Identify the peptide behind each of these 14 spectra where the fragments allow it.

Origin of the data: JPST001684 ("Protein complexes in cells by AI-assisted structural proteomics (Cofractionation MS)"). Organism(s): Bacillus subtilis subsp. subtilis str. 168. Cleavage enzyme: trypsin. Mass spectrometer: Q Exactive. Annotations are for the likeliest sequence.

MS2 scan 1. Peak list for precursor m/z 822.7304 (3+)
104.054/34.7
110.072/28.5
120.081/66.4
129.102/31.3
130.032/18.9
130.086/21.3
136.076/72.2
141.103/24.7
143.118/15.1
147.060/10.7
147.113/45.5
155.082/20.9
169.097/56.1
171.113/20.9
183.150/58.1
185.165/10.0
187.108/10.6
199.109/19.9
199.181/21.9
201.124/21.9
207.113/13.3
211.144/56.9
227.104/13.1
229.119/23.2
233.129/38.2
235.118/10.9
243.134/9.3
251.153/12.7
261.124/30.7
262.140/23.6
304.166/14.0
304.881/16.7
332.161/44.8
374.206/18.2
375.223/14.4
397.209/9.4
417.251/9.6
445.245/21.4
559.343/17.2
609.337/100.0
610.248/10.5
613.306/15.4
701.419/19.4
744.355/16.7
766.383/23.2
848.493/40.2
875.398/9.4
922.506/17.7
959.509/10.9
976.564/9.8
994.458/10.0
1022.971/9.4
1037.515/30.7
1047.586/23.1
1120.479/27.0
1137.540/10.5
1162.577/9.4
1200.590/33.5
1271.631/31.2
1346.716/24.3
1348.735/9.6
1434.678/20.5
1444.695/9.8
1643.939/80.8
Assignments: 104.05: imm(M) | 110.07: imm(H) | 120.08: imm(F) | 129.10: y1-H2O | 130.09: y1-NH3 | 136.08: imm(Y) | 147.11: y1 | 251.15: b2 | 559.34: y5 | 613.31: b5 | 701.42: y7 | 744.36: b6 | 848.49: y8 | 875.40: b7 | 959.51: y9-NH3 | 976.56: y9 | 1047.59: y10 | 1120.48: b9 | 1346.72: y13
Possible sequences:
  IHQYAMMC[+71.0371]APAMAQFAALEGLK, good

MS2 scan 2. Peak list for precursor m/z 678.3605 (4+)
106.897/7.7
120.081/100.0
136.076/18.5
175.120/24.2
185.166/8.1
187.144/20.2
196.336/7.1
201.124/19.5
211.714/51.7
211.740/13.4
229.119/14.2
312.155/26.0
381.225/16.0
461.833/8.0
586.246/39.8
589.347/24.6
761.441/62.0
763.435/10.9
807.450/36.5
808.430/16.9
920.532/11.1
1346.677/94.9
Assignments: 120.08: imm(F) | 136.08: imm(Y) | 175.12: y1 | 201.12: a2 | 229.12: b2 | 312.16: b3-H2O | 381.23: y6++ | 586.25: internal PTGSQD | 761.44: y6 | 808.43: y15++ | 1346.68: y12
Possible sequences:
  LDTIASFFSIGVIPTGSQDPYGLRR, tentative

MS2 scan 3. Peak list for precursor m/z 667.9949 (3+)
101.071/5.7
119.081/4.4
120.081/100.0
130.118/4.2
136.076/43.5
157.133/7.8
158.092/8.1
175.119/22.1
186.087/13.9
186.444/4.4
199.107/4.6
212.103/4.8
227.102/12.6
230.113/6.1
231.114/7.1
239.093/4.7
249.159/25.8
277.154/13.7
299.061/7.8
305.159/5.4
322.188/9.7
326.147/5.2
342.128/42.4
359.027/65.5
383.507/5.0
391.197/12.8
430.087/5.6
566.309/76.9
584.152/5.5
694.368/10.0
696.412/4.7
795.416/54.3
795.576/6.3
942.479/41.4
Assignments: 101.07: imm(Q) | 120.08: imm(F) | 136.08: imm(Y) | 158.09: y1-NH3 | 175.12: y1 | 186.09: internal NA | 199.11: internal TP | 212.10: internal TQ-H2O | 227.10: internal PE | 230.11: internal TQ | 249.16: a2 | 277.15: b2 | 305.16: y2-NH3 | 322.19: y2 | 342.13: internal PED | 391.20: b3 | 566.31: y4 | 694.37: y5 | 795.42: y6 | 942.48: y7
Possible sequences:
  IYNAGTPEDVFTQPFFR, firm
Matched intensity: 79%

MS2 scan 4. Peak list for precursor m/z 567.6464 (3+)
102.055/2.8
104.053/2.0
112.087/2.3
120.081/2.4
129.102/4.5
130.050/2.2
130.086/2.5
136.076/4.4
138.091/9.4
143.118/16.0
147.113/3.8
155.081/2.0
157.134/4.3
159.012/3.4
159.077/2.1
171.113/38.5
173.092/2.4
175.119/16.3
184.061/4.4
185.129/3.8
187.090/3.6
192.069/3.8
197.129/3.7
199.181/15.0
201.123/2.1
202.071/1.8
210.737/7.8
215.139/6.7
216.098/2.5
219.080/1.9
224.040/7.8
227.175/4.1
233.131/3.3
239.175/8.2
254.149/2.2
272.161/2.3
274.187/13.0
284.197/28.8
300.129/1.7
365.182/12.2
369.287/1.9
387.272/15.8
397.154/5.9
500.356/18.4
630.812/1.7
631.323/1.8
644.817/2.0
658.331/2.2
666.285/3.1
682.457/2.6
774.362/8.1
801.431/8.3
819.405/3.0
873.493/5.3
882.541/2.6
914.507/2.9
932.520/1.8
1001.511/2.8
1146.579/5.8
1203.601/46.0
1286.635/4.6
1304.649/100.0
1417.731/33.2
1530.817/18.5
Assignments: 112.09: imm(R-NH3) | 143.12: a2 | 157.13: internal AL-CO | 159.08: internal TG | 171.11: b2 | 175.12: y1 | 185.13: internal AL | 197.13: internal IT-H2O | 199.18: internal LI-CO | 215.14: internal IT | 216.10: internal TGG | 227.18: internal LI | 254.15: internal ITG-H2O | 272.16: internal ITG | 284.20: b3 | 774.36: y7-NH3 | 801.43: y17++ | 1146.58: y12 | 1203.60: y13 | 1286.64: y14-H2O | 1304.65: y14 | 1417.73: y15 | 1530.82: y16
Possible sequences:
  VALITGGAGGIGSAAC[+71.0371]RR, good

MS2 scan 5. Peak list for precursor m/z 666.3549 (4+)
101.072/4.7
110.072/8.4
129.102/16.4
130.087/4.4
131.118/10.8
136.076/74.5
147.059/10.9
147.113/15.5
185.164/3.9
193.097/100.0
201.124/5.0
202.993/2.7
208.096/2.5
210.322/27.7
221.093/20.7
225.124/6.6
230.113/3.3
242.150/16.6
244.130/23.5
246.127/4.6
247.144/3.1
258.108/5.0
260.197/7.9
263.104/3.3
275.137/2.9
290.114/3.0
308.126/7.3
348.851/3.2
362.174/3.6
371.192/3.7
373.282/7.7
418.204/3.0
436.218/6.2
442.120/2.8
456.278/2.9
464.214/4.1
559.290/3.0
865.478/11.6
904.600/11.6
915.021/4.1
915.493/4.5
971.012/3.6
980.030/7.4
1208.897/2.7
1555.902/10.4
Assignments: 101.07: imm(Q) | 110.07: imm(H) | 129.10: y1-H2O | 130.09: y1-NH3 | 136.08: imm(Y) | 147.11: y1 | 193.10: a2 | 221.09: b2 | 230.11: internal QE-CO | 242.15: internal LQ | 244.13: internal SGV | 258.11: internal QE | 260.20: y2 | 290.11: b3-H2O | 308.13: b3 | 371.19: internal LQE | 373.28: y3 | 436.22: a5 | 464.21: b5 | 559.29: b6-H2O | 865.48: y15++ | 904.60: y8 | 915.02: y16++ | 971.01: y17-NH3++ | 1555.90: y14
Possible sequences:
  GYSGVLQEVC[+71.0371]GIQSHEPLHAIILK, good

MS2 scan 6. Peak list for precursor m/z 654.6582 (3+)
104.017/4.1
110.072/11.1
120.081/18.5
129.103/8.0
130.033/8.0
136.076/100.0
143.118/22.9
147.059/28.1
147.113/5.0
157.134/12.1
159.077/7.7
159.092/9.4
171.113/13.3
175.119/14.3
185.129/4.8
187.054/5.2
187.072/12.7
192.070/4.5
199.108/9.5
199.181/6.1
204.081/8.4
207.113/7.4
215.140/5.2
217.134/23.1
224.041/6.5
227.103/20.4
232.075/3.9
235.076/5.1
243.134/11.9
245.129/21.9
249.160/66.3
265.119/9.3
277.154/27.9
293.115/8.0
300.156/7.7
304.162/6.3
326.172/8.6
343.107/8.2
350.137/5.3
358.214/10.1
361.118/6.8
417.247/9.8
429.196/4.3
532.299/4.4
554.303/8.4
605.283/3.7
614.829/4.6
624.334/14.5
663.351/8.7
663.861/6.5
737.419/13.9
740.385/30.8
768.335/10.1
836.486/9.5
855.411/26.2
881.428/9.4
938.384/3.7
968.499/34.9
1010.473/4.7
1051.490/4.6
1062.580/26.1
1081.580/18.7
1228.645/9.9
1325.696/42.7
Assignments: 110.07: imm(H) | 120.08: imm(F) | 136.08: imm(Y) | 159.08: internal EG-CO | 159.09: imm(W) | 175.12: y1 | 187.07: internal EG | 204.08: internal GC[+71.0371]-CO | 215.14: internal IE-CO | 217.13: internal PF-CO | 232.08: internal GC[+71.0371] | 243.13: internal IE | 245.13: internal PF | 249.16: a2 | 265.12: internal YE-CO | 277.15: b2 | 293.12: internal YE | 304.16: y2 | 343.11: internal EGC[+71.0371]-H2O | 350.14: internal YEG | 358.21: internal PFL | 361.12: internal EGC[+71.0371] | 417.25: y3 | 554.30: y4 | 614.83: y9++ | 663.35: y10++ | 740.39: y5 | 855.41: y6 | 968.50: y7 | 1081.58: y8 | 1228.65: y9 | 1325.70: y10
Possible sequences:
  LYEGC[+71.0371]PFLLDWHIER, good

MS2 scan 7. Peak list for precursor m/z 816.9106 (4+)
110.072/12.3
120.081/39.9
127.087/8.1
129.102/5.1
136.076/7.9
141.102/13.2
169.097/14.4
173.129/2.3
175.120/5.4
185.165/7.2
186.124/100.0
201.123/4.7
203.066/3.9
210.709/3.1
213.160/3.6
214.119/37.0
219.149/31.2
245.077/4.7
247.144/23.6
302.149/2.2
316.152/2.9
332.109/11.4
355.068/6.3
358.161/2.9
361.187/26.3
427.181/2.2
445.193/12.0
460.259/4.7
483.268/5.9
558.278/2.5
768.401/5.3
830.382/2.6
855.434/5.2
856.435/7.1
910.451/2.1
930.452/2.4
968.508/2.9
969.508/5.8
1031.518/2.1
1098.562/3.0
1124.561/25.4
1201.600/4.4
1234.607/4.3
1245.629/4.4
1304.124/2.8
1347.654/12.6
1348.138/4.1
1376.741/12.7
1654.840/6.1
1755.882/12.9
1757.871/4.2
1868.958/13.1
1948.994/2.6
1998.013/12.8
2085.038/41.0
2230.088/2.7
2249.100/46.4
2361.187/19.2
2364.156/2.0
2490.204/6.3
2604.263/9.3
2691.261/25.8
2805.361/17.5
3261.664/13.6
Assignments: 110.07: imm(H) | 120.08: imm(F) | 136.08: imm(Y) | 173.13: internal LS-CO | 175.12: y1 | 185.17: internal VL-CO | 186.12: a2 | 201.12: internal LS | 203.07: internal SD | 213.16: internal VL | 214.12: b2 | 219.15: internal VF-CO | 245.08: internal DE | 247.14: internal VF | 316.15: internal LSD | 332.11: internal SDE | 358.16: internal DEI | 361.19: b3 | 445.19: internal LSDE | 460.26: b4 | 968.51: y8-H2O | 969.51: y8-NH3 | 1124.56: y18++ | 1245.63: y20++ | 1348.14: b23-H2O++ | 1376.74: y11 | 1654.84: y13 | 1755.88: y14 | 1868.96: y15 | 1998.01: y16 | 2085.04: y17 | 2230.09: y18-H2O | 2361.19: y19 | 2490.20: y20 | 2805.36: y23
Possible sequences:
  NVFVLSDEIYSELTYDRPHYSIATYLR, firm
Matched intensity: 71%

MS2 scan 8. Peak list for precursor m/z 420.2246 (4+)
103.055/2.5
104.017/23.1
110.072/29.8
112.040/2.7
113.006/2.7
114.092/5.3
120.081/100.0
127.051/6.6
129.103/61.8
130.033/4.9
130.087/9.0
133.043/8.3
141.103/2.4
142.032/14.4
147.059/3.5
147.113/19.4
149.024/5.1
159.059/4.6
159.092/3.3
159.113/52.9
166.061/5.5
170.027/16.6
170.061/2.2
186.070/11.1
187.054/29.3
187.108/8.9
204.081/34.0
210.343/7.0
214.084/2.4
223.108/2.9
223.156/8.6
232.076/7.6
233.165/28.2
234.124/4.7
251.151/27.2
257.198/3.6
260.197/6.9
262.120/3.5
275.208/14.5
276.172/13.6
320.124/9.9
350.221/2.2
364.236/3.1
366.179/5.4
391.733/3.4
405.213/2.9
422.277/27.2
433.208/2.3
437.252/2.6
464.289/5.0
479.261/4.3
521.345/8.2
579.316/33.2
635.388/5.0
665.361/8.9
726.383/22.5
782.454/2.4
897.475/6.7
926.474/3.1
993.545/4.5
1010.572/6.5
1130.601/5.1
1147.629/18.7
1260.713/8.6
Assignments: 110.07: imm(H) | 120.08: imm(F) | 129.10: y1-H2O | 130.09: y1-NH3 | 147.11: y1 | 204.08: a2 | 232.08: b2 | 257.20: y2-H2O | 275.21: y2 | 350.22: internal VLH | 364.24: internal LHL | 366.18: internal HLD | 391.73: y6++ | 422.28: y3 | 437.25: internal SVLH | 479.26: internal LHLD | 521.35: y4 | 635.39: y5 | 782.45: y6 | 897.48: y7 | 993.55: y8-NH3 | 1010.57: y8 | 1130.60: y9-NH3 | 1147.63: y9 | 1260.71: y10
Possible sequences:
  GC[+71.0371]SVLHLDFNVFKK, good

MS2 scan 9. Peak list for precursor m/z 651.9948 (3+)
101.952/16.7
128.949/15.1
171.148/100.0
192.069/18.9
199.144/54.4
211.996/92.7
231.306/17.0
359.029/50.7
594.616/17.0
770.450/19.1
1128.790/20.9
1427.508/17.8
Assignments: 171.15: a2 | 199.14: b2 | 770.45: y6
Possible sequences:
  VVVDNPSNM(ox)PDPQKIER, tentative

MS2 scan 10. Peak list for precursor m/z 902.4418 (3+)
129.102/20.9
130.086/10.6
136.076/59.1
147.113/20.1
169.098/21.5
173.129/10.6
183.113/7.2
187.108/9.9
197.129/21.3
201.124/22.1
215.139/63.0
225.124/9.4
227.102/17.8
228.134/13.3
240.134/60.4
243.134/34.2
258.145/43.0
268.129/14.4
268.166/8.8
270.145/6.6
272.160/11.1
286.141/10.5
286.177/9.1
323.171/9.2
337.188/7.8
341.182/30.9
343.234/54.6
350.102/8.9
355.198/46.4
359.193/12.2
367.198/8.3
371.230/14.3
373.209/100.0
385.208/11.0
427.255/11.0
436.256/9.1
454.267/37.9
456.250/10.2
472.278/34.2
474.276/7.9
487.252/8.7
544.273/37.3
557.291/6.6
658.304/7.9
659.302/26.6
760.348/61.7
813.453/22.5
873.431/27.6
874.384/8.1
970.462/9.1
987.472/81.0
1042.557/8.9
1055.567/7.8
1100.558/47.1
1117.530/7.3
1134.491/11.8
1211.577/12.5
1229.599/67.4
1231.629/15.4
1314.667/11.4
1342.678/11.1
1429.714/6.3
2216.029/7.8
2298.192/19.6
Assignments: 129.10: y1-H2O | 130.09: y1-NH3 | 147.11: y1 | 169.10: b2-H2O | 173.13: internal TV-CO | 183.11: internal TV-H2O | 187.11: b2 | 197.13: internal LT-H2O | 201.12: internal TV | 215.14: internal LT | 225.12: internal IE-H2O | 227.10: internal PE | 228.13: internal LN | 240.13: b3-H2O | 243.13: internal IE | 258.15: b3 | 268.13: internal TPS-H2O | 268.17: internal ALT-H2O | 272.16: internal SAL | 286.14: internal TPS | 286.18: internal ALT | 343.23: a4 | 350.10: internal SDM(ox) | 355.20: y3-H2O | 359.19: internal STVA | 371.23: b4 | 373.21: y3 | 385.21: internal PSTV | 454.27: b5-H2O | 472.28: b5 | 487.25: y4 | 544.27: y5 | 659.30: y6 | 760.35: y7 | 873.43: y8 | 987.47: y9 | 1100.56: y10 | 1117.53: y21++ | 1229.60: y11 | 1342.68: y12 | 1429.71: y13 | 2216.03: y21-H2O
Possible sequences:
  VSALTPSTVASDM(ox)SIELNLTDGNPEK, firm
Matched intensity: 79%

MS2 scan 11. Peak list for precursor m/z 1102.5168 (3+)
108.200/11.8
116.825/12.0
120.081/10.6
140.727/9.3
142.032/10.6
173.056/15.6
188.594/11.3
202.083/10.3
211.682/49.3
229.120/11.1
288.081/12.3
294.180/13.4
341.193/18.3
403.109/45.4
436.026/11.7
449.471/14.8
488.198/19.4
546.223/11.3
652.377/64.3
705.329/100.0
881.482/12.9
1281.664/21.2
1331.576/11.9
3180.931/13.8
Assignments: 120.08: imm(F) | 173.06: b2 | 288.08: b3 | 341.19: y3 | 403.11: b4 | 652.38: y6
Possible sequences:
  DGDDIYC[+71.0371]EMPLTFAQAALGDEVEVPTLHGK, tentative

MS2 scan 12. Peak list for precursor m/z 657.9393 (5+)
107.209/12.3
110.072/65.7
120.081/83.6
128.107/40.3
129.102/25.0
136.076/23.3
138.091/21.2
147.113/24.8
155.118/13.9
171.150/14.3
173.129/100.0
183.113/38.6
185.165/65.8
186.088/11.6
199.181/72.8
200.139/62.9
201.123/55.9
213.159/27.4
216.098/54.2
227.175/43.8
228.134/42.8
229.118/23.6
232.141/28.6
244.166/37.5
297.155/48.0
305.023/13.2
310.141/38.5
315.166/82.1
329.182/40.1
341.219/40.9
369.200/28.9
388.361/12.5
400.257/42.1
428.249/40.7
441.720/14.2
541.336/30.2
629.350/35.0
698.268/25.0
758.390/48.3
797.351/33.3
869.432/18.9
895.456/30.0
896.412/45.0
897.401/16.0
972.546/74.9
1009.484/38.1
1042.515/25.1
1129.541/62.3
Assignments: 110.07: imm(H) | 120.08: imm(F) | 173.13: a2 | 183.11: b2-H2O | 185.17: internal IV-CO | 186.09: internal NA | 199.18: internal LL-CO | 200.14: internal NL-CO | 201.12: b2 | 213.16: internal IV | 216.10: internal TN | 227.18: internal LL | 228.13: internal NL | 232.14: y2 | 297.16: b3-H2O | 310.14: internal PPD | 315.17: b3 | 329.18: internal TNL | 341.22: internal NLL | 369.20: y3 | 400.26: a4 | 428.25: b4 | 541.34: b5 | 629.35: y5 | 758.39: y6 | 895.46: y7 | 1042.52: y8 | 1129.54: y9
Possible sequences:
  VTNLLIVVSTHGEGEPPDNALSFHEFLHGR, good
Matched intensity: 72%

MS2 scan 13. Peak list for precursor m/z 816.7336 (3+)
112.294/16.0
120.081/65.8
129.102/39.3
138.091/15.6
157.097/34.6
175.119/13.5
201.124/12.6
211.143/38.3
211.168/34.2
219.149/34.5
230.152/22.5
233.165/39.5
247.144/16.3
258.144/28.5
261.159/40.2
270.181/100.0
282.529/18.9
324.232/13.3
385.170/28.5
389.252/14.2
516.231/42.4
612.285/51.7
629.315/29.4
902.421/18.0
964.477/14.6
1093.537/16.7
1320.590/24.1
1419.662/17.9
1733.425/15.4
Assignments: 120.08: imm(F) | 129.10: a2 | 157.10: b2 | 175.12: y1 | 219.15: internal FV-CO | 233.17: internal IF-CO | 247.14: internal FV | 261.16: internal IF | 270.18: b3 | 385.17: internal EPGT | 612.29: y5 | 902.42: y16++ | 1093.54: y10-CH4SO | 1320.59: y11 | 1419.66: y12
Possible sequences:
  GVIFVEPGTEVYEGM(ox)IVGEHNR, good
Matched intensity: 63%

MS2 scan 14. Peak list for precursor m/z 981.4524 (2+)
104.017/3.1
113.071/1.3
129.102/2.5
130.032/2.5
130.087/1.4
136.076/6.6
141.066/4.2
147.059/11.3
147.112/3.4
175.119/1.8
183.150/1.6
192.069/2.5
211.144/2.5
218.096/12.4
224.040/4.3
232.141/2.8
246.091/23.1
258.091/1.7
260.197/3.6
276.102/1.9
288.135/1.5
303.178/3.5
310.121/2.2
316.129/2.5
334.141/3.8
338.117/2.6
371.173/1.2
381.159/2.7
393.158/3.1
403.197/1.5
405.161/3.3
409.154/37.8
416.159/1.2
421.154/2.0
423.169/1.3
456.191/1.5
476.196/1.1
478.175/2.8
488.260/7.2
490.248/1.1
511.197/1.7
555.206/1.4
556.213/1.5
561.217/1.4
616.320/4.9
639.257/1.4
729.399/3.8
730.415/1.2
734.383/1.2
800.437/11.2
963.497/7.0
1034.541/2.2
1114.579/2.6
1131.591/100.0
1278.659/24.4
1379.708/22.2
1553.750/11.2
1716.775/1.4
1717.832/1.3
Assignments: 136.08: imm(Y) | 147.06: a1 | 175.12: y1 | 218.10: a2 | 232.14: y2 | 246.09: b2 | 258.09: internal C[+71.0371]T-H2O | 276.10: internal C[+71.0371]T | 303.18: y3 | 310.12: internal YC[+71.0371]-CO | 338.12: internal YC[+71.0371] | 381.16: a3 | 403.20: internal PAYA | 405.16: internal C[+71.0371]TF-H2O | 409.15: b3 | 423.17: internal C[+71.0371]TF | 488.26: y5 | 616.32: y6 | 729.40: y7 | 800.44: y8 | 963.50: y9 | 1034.54: y10 | 1131.59: y11 | 1278.66: y12 | 1379.71: y13 | 1553.75: y14
Possible sequences:
  C[+71.0371]AYC[+71.0371]TFPAYAIQGQAGR, good